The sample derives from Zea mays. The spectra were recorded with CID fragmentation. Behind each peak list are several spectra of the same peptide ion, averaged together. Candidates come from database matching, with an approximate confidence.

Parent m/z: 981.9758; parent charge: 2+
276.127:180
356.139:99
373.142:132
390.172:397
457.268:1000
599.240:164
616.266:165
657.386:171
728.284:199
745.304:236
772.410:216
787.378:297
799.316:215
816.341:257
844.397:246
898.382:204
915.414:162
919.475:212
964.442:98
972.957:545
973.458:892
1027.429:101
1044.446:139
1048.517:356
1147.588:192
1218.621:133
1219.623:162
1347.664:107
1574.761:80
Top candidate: QFNPEEAVEFDTVPNVK
Estimated probability: 99%
Bond coverage: 10 of 16
Peak annotations: 276.127 b2 | 356.139 internal PEE | 373.142 b3-NH3 | 390.172 b3 | 457.268 y4 | 599.240 b5-NH3 | 616.266 b5 | 657.386 y6 | 728.284 b6-NH3 | 745.304 b6 | 772.410 y7 | 787.378 y14(2+) | 799.316 b7-NH3 | 816.341 b7 | 844.397 y15(2+) | 898.382 b8-NH3 | 915.414 b8 | 919.475 y8 | 972.957 precursor-H2O(2+) | 973.458 precursor-NH3(2+) | 1027.429 b9-NH3 | 1044.446 b9 | 1048.517 y9 | 1147.588 y10 | 1218.621 y11 | 1219.623 y11 iso1 | 1347.664 y12